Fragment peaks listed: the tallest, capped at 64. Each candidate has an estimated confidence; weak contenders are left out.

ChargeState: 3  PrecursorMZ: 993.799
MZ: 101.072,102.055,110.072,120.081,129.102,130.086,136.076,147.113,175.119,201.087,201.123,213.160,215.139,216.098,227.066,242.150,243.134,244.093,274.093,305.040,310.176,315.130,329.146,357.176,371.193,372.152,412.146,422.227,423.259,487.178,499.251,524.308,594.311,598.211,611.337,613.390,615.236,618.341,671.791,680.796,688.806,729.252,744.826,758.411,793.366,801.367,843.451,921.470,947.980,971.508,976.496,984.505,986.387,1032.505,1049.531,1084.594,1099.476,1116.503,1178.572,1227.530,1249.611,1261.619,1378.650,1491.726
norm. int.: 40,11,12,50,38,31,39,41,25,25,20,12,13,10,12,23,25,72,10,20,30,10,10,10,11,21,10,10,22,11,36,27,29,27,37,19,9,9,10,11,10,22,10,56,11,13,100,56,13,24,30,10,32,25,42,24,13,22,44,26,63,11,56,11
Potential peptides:
- QDADGQMKELQDQLEAEQYFSTLYK isolated at M+1 0.90
Theoretical neutral mass: 2977.3651 Da
Intensity explained: 72%
Bonds covered: 17 of 24
Protein: Rho-associated protein kinase 2 (ROCK2, O75116)
Protein positions: 853-877
Neutral mass: 2978.375 Da (M+1 peak)
Peak annotations:
m/z 101.072: a1
m/z 102.055: imm. E
m/z 120.081: imm. F
m/z 129.102: y1-H2O
m/z 130.086: y1-NH3
m/z 136.076: imm. Y
m/z 147.113: y1
m/z 201.087: internal EA
m/z 215.139: internal TL
m/z 216.098: a2
m/z 227.066: b2-NH3
m/z 242.150: internal LQ
m/z 243.134: internal EL
m/z 244.093: b2
m/z 310.176: y2
m/z 315.130: b3
m/z 329.146: internal AEQ
m/z 357.176: internal LQD
m/z 371.193: y6-NH3++
m/z 372.152: internal QDQ
m/z 412.146: b4-H2O
m/z 423.259: y3
m/z 487.178: b5
m/z 524.308: y4
m/z 594.311: y5-NH3
m/z 598.211: b6-NH3
m/z 611.337: y5
m/z 615.236: b6
m/z 729.252: b7-NH3
m/z 758.411: y6
m/z 921.470: y7
m/z 986.387: b9-NH3
m/z 1032.505: y8-NH3
m/z 1049.531: y8
m/z 1099.476: b10-NH3
m/z 1116.503: b10
m/z 1178.572: y9
m/z 1227.530: b11-NH3
m/z 1249.611: y10
m/z 1378.650: y11
m/z 1491.726: y12

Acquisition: The sample material stems from Homo sapiens. Sample details: material: bladder tissue; method: LC-MS/MS, Q Exactive HF. Enzyme used for proteolysis: trypsin. Fragmented by HCD.